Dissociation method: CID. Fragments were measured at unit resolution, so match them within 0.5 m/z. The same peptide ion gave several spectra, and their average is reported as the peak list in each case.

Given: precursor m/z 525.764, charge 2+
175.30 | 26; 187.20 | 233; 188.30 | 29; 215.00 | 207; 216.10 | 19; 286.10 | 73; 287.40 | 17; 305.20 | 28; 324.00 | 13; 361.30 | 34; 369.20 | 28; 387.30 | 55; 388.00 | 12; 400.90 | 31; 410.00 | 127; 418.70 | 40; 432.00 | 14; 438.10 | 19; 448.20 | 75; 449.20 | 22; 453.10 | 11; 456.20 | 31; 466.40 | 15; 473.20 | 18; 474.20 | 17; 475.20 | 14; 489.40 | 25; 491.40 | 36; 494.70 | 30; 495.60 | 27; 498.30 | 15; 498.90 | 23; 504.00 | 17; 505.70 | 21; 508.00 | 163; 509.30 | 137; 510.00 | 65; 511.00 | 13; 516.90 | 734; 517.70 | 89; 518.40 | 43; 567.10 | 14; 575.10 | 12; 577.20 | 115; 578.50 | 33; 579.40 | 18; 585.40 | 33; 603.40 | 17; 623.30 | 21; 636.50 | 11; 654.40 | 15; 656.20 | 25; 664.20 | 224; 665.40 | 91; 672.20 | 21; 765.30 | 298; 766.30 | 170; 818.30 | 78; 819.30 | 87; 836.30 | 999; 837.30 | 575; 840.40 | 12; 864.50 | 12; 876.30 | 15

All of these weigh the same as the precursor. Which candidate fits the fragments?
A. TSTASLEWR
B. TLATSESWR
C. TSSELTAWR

B (TLATSESWR). Matching b and y ions: 7 for A, 15 for B and 8 for C.

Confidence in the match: 0.99
Annotation: y3 = 448.20, y4 = 577.20, y5 = 664.20, y6 = 765.30, y7 = 836.30, y7²⁺ = 418.70, b2 = 215.00, b3 = 286.10, b4 = 387.30, y7-H2O = 818.30, y7-NH3 = 819.30, b4-H2O = 369.20, b5-H2O = 456.20, b7-H2O = 672.20, a2 = 187.20, precursor-H2O²⁺ = 516.90, y3 isotope = 449.20, y6 isotope = 766.30, y7 isotope = 837.30